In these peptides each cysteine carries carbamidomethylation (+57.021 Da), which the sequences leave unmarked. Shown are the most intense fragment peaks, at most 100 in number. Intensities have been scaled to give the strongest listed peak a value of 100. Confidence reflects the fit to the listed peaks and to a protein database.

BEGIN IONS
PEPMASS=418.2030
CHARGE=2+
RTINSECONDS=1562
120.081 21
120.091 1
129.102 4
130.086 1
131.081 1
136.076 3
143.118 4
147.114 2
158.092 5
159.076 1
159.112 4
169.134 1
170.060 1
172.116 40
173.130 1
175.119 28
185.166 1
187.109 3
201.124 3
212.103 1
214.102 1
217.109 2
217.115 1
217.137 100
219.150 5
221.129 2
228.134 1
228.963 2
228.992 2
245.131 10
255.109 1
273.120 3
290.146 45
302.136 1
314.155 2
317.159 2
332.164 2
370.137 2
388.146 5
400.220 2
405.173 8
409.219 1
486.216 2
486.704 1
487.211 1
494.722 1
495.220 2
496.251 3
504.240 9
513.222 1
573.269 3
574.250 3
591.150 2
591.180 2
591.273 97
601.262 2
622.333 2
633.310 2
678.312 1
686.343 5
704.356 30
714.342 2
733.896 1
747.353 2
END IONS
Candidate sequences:
- MLSVDDR (99%)
Mods: none
Theoretical neutral mass: 834.3906 Da
Precursor error: +1.1 ppm
Cleavages seen: 6 of 6
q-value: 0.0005
Residues the ladder does not order: none
Ion assignments: 158.092 = y1-NH3; 159.112 = int SV-CO; 173.130 = int LS-CO; 175.119 = y1; 187.109 = int SV; 201.124 = int LS; 217.137 = a2; 245.131 = b2; 273.120 = y2-NH3; 290.146 = y2; 302.136 = int SVD; 314.155 = b3-H2O; 332.164 = b3; 388.146 = y3-NH3; 405.173 = y3; 487.211 = y4-NH3; 504.240 = y4; 574.250 = y5-NH3; 591.273 = y5; 686.343 = y6-H2O; 704.356 = y6

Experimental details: Sample conditions: organism: Metallosphaera javensis; material: whole cells; treatment: none (host monoculture). The digest was prepared with trypsin. Run on Orbitrap Exploris 480, fragmented with HCD.